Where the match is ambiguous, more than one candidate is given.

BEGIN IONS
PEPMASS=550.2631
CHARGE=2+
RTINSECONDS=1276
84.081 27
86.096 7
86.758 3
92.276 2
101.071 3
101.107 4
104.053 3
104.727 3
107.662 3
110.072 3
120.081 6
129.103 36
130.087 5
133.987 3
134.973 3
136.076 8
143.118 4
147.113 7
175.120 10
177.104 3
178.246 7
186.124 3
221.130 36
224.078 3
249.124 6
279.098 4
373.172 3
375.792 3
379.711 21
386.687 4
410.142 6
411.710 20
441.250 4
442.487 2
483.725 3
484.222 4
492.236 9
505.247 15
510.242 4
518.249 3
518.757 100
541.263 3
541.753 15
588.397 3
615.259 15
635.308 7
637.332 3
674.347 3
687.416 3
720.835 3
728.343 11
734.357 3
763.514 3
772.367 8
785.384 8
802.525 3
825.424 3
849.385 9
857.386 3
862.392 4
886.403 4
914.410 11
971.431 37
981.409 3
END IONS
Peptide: KGGELGYM[+31.9898]GR (confidence 0.90)
PTMs: dioxidation on M8 | Precursor error: -1.0 ppm | Bonds covered: 6 of 9 | Neutral mass: 1098.512 Da | Residues whose order the peaks leave open: G6-G9
Marked peaks:
y1 175.120
y5 615.259
y6 728.343
y7 857.386
y8 914.410
y9 971.431
b2 186.124
a1 101.107
precursor-H2O++ 541.263
precursor-NH3++ 541.753
imm K-NH3 84.081
imm L/I 86.096
imm M 104.053
imm Y 136.076

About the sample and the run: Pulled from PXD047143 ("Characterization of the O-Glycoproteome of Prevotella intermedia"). Sample: Prevotella intermedia ATCC 25611 = DSM 20706. Experimental condition: strain: ATCC 25611. The enzyme used for digestion was trypsin. Mass spectrometer: Orbitrap Fusion Lumos.